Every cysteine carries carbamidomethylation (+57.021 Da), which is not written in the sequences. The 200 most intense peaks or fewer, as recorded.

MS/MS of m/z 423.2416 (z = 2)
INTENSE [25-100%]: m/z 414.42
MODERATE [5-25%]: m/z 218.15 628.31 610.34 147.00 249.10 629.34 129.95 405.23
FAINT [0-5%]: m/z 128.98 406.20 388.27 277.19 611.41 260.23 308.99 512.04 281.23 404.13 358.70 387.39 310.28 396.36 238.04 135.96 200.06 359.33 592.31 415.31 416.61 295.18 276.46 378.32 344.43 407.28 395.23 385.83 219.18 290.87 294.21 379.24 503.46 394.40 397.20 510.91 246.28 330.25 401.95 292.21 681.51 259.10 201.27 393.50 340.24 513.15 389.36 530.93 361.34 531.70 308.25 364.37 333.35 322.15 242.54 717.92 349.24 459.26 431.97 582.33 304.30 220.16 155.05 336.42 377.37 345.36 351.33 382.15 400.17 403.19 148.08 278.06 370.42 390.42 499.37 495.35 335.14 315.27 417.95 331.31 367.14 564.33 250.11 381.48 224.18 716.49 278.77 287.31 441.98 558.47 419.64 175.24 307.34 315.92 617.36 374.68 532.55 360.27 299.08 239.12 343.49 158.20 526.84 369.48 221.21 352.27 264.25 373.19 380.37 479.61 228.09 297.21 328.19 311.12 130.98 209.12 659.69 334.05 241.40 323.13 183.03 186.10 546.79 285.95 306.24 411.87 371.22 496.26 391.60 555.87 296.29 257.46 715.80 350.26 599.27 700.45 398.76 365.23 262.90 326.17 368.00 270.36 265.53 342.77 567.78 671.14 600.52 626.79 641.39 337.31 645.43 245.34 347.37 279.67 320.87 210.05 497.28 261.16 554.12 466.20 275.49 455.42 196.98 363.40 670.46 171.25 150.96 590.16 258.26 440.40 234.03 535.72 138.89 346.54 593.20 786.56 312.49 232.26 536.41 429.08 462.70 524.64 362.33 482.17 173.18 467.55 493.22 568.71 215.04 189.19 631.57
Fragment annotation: 147.00 y1 +K; 218.15 y2 +A; 358.70 y7++; 628.31 b6; 128.98 y1-H2O; 129.95 y1-NH3; 396.36 b4-H2O; 610.34 b6-H2O; 414.42 precursor-H2O++; 629.34 b6 13C
First choice: EGKVVDAK
Estimated confidence: 95%
Modified residues: none; Formula: C36H64N10O13; Calculated mass: 844.4654 Da; Error: +3.8 ppm; Backbone bonds with an ion: 3 of 7; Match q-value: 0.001; Species: Mus musculus; Precursor neutral mass: 844.469 Da; Order not fixed by the main ion series: G2-D6

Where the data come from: The sample comes from Mus musculus. Experimental condition: run type: fraction series; material: bone marrow-derived macrophage conditioned medium; medium: serum-free medium; time: 24 hours culture; extract: SDS-PAGE gel slices, in-gel trypsin digest. Digestion: trypsin. The data come from LTQ Orbitrap. Fragment tolerance: 0.5 m/z.